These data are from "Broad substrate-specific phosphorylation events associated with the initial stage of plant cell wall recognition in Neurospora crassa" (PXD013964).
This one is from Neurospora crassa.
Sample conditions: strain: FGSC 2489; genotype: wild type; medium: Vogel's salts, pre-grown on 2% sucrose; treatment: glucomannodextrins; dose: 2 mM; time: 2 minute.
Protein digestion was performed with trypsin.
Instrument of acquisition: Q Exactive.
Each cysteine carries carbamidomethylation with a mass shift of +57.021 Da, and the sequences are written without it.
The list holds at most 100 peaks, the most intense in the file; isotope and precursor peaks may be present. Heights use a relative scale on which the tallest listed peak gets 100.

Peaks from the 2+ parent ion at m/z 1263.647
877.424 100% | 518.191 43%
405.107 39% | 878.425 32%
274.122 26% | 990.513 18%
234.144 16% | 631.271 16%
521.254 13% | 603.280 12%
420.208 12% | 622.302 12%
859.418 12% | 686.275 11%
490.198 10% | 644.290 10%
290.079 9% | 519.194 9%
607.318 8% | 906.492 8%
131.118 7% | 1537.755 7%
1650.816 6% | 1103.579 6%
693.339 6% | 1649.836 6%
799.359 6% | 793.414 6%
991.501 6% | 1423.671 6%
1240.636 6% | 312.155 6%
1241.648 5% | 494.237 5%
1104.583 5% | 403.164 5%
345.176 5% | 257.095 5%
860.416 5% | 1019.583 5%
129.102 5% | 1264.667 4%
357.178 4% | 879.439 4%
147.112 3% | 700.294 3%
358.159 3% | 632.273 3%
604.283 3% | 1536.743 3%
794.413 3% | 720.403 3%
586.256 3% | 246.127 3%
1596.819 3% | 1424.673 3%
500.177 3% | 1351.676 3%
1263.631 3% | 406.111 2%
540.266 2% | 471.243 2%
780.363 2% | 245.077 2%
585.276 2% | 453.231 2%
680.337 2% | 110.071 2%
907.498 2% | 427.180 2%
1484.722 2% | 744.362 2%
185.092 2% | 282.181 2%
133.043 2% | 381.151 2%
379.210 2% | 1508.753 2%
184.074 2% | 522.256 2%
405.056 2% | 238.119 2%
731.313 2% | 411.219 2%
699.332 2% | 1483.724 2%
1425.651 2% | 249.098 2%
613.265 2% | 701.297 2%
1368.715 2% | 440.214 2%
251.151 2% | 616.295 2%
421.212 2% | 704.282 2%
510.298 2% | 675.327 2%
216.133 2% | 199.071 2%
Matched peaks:
ion	m/z
y1 +K	147.112
y2 +S	234.144
y4 +GE	420.208
y5 +T	521.254
y6 +T	622.302
y7 +A	693.339
y8 +S	780.363
y9 +P	877.424
y10 +I	990.513
y11 +L	1103.579
y12 +H	1240.636
y13 +Q	1368.715
y14 +D	1483.724
y15 +L	1596.819
b2 +IC	274.122
b3 +E	403.164
b4 +D	518.191
b5 +I	631.271
b6 +L	744.362
b12	1423.671
b13 +L	1536.743
b14 +I	1649.836
y1-H2O	129.102
y2-H2O	216.133
y3-H2O	345.176
y7-H2O	675.327
y9-H2O	859.418
y13-NH3	1351.676
b4-H2O	500.177
b5-H2O	613.265
a2	246.127
a4	490.198
a5	603.280
parent²⁺	1263.631
int PS	185.092
int ED	245.077
int HL	251.151
int CE	290.079
int LDQ	357.178
int EDI	358.159
int QHL	379.210
int DQH	381.151
int CED	405.107
int EDIL	471.243
int LDQH	494.237
immonium H	110.071
immonium C(cam)	133.043
int CED M+1	406.111
y4 M+1	421.212
b4 M+1	519.194
y5 M+1	522.256
a5 M+1	604.283
b5 M+1	632.273
y9-H2O M+1	860.416
y9 M+1	878.425
y11 M+1	1104.583
y12 M+1	1241.648
b12 M+1	1424.673
y14 M+1	1484.722
First choice: ICEDILSVLDQHLIPSATTGESK (near certain, 99%)
Calculated mass: 2525.2683 Da; Share of listed intensity explained: 77%; Bonds covered: 19 of 22; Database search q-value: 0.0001; Protein: 14-3-3 family protein 7 (nfh-2, Q7RVK6); Species: Neurospora crassa; Measured neutral mass: 2525.279 Da